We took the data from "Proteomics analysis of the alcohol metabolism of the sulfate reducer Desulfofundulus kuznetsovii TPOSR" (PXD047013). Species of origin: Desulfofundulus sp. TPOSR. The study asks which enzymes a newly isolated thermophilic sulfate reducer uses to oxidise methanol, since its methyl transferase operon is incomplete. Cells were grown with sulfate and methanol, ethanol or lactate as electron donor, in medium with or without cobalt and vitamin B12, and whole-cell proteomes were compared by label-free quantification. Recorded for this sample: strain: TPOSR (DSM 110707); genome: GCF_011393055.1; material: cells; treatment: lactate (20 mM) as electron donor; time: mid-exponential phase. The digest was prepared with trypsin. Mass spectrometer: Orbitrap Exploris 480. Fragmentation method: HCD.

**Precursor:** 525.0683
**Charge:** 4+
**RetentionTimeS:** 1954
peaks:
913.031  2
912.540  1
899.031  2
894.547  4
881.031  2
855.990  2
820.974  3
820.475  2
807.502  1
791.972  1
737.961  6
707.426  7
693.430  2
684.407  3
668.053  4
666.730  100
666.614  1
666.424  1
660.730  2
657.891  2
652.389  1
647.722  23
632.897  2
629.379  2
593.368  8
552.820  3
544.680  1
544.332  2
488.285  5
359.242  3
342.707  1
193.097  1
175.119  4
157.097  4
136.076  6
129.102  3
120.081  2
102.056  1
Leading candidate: VGYFRPITLRPLPVEAIR (confidence 0.99)
Elemental formula: C99H161N27O23
Monoisotopic mass: 2096.2259 Da
Bonds covered: 10 of 17
Source protein: 2-oxoglutarate ferredoxin oxidoreductase subunit alpha (SAMN02745219_02100, A0A1M6HUB1)
Residues: 287-304
Order not fixed by the main ion series: F4-R5, P6-I7, T8-R10, P11-L12, P13-V14, A16-I17
Peak identities: 175.12: y1 +R, 359.24: y3 +AI, 488.29: y4 +E, 684.41: y6 +PV, 342.71: y6++, 894.55: y8 +PL, 632.90: y11++ +TLR, 737.96: y13++ +PI, 593.37: y15+++ +FR, 647.72: y16+++ +Y, 666.73: y17+++ +G, 157.10: b2 +VG, 707.43: b12++, 807.50: y14-NH3++, 881.03: y15-NH3++, 129.10: a2, 102.06: imm E, 120.08: imm F, 136.08: imm Y